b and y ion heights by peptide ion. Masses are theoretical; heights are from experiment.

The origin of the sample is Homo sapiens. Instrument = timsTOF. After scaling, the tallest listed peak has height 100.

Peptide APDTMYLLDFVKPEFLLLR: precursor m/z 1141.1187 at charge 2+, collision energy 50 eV
401.287;52.10 (y3) / 679.276;27.88 (b6) / 792.360;50.93 (b7) / 887.535;54.54 (y7) / 905.444;41.82 (b8) /
1015.630;100.00 (y8) / 1020.471;32.74 (b9) / 1266.608;21.22 (b11)

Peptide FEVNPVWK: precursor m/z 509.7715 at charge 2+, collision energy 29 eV
277.118;29.81 (b2) / 333.192;21.20 (y2) / 376.187;10.10 (b3) / 432.261;3.90 (y3) / 490.230;9.22 (b4) /
529.313;49.58 (y4) / 587.282;11.44 (b5) / 643.356;50.83 (y5) / 686.351;3.57 (b6) / 742.425;100.00 (y6) /
871.467;25.83 (y7) / 872.430;8.41 (b7)

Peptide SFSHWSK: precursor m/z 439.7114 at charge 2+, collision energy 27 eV
234.145;20.97 (y2) / 235.108;23.10 (b2) / 420.224;47.12 (y3) / 459.199;30.40 (b4) / 557.283;13.98 (y4) /
644.315;100.00 (y5) / 645.278;21.28 (b5) / 732.310;17.02 (b6) / 791.383;15.50 (y6)

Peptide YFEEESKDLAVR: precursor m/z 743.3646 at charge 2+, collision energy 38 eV
311.139;61.47 (b2) / 345.224;68.80 (y3) / 440.182;66.99 (b3) / 458.309;63.28 (y4) / 569.224;30.27 (b4) /
573.336;100.00 (y5) / 698.267;55.03 (b5) / 701.430;55.03 (y6) / 785.299;66.99 (b6) / 788.462;67.87 (y7) /
913.394;45.87 (b7) / 917.505;84.42 (y8) / 1028.421;45.87 (b8) / 1046.548;38.53 (y9) / 1175.590;32.10 (y10) /
1212.542;35.79 (b10)